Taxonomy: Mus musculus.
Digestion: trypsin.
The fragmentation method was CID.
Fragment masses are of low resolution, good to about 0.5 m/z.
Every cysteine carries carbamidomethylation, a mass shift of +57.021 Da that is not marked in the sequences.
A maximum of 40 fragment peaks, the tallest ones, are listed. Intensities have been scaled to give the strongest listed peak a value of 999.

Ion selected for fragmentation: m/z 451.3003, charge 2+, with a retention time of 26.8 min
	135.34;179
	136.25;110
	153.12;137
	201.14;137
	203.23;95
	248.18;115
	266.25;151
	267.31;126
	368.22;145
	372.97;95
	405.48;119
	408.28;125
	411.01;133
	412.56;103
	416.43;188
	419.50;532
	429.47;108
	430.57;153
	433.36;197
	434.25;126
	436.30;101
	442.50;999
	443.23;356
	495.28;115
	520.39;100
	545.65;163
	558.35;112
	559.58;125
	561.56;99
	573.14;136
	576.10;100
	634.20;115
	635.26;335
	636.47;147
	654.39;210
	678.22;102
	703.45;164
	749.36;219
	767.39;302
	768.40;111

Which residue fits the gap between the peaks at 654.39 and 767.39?
The residue mass of leucine or isoleucine (L/I) is 113.08, which matches the gap of 113.00.

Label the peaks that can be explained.
153.12 -> y1; 408.28 -> y4; 654.39 -> y6; 767.39 -> y7; 248.18 -> b2; 442.50 -> parent-18^2; 443.23 -> parent-17^2; 768.40 -> y7 13C

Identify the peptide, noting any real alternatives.
K[Label:13C(6)]LM[Oxidation]VALAK[Label:13C(6)] (99%)

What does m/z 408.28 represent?
For m/z 408.28, the assignment is y4: the last 4 residues (ALAK), charge 1+.

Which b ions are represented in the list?
b2.